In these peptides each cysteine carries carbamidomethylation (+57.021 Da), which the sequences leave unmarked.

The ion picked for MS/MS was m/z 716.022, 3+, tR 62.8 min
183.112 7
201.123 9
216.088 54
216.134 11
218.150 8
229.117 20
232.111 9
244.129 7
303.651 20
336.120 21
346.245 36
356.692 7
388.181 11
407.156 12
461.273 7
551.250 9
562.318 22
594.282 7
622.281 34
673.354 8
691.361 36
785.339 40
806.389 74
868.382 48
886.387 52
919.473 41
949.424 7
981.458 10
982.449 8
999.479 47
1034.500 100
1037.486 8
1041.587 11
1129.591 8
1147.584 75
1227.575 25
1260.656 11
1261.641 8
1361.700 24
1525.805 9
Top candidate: SKGDYAYTILDLDETDKAK (near certain, 99%)
Formula: C94H148N22O35; Monoisotopic mass: 2145.0477 Da; Intensity explained: 84%; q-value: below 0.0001; Protein match: D-3-phosphoglycerate dehydrogenase (IGS65_000500, A0AAX1K2S6); Neutral mass: 2145.044 Da; Order taken from the database: S1-K2, G3-D4, A18-K19
Fragment matches: 218.150 (y2) | 346.245 (y3) | 461.273 (y4) | 562.318 (y5) | 691.361 (y6) | 806.389 (y7) | 919.473 (y8) | 1034.500 (y9) | 1147.584 (y10) | 1260.656 (y11) | 1361.700 (y12) | 216.134 (b2) | 388.181 (b4) | 551.250 (b5) | 622.281 (b6) | 785.339 (b7) | 886.387 (b8) | 999.479 (b9) | 1227.575 (b11) | 201.123 (y2-NH3) | 673.354 (y6-H2O) | 868.382 (b8-H2O) | 981.458 (b9-H2O) | 982.449 (b9-NH3) | 229.117 (internal LD) | 244.129 (internal DK) | 336.120 (internal GDY) | 407.156 (internal GDYA)

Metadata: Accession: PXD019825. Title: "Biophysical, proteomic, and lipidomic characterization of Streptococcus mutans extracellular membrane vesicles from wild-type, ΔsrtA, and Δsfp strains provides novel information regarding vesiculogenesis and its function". Sample source (organism): Streptococcus mutans serotype C. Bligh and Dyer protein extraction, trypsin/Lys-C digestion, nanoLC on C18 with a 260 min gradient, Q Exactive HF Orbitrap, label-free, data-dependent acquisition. Conditions of this sample: material: cytoplasmic membrane; medium: Terleckyj defined medium; genotype: sfp deletion. Digestion enzyme: trypsin. Recorded on Q Exactive HF.